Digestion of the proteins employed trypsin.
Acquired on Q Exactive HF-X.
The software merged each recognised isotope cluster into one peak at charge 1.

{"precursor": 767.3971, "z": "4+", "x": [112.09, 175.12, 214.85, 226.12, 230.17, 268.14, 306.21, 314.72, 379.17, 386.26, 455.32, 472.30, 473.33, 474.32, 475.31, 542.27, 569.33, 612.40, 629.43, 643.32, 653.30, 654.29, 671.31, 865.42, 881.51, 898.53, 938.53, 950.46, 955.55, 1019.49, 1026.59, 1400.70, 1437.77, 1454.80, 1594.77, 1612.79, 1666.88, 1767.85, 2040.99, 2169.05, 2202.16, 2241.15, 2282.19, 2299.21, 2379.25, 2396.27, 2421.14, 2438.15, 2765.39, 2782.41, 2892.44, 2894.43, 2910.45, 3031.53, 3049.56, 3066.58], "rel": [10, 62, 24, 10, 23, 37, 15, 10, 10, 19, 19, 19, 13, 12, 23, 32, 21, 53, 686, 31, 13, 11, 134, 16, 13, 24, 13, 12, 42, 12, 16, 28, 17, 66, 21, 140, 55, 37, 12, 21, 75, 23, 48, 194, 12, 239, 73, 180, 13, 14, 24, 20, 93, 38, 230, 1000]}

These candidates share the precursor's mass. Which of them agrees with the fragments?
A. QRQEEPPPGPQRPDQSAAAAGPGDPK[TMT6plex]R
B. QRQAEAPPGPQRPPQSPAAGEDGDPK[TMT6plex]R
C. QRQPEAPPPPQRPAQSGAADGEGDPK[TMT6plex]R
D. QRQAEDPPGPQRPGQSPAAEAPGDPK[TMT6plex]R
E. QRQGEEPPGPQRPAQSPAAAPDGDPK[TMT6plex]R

Option: A; peptide: QRQEEPPPGPQRPDQSAAAAGPGDPK[TMT6plex]R. Count the b and y ions that match: 20 for A, 5 for B, 5 for C, 8 for D and 5 for E.

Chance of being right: 99%
Peak assignments: 112.09 [imm R-NH3]; 175.12 [y1]; 226.12 [internal PQ]; 230.17 [whole tag]; 268.14 [b2-NH3]; 455.32 [internal PK[TMT6plex]]; 542.27 [b4]; 612.40 [y3-NH3]; 629.43 [y3]; 643.32 [a5]; 653.30 [b5-H2O]; 654.29 [b5-NH3]; 671.31 [b5]; 865.42 [b7]; 881.51 [y6-NH3]; 898.53 [y6]; 938.53 [y7-NH3]; 955.55 [y7]; 1019.49 [b9]; 1026.59 [y8]; 1400.70 [b12]; 1437.77 [y13-NH3]; 1454.80 [y13]; 1594.77 [b14-H2O]; 1612.79 [b14]; 1666.88 [y15]; 2040.99 [b19]; 2169.05 [b21]; 2202.16 [y20]; 2282.19 [y21-NH3]; 2299.21 [y21]; 2379.25 [y22-NH3]; 2396.27 [y22]; 2421.14 [b24-NH3]; 2438.15 [b24]; 2765.39 [y25-NH3]; 2782.41 [y25]; 3066.58 [precursor]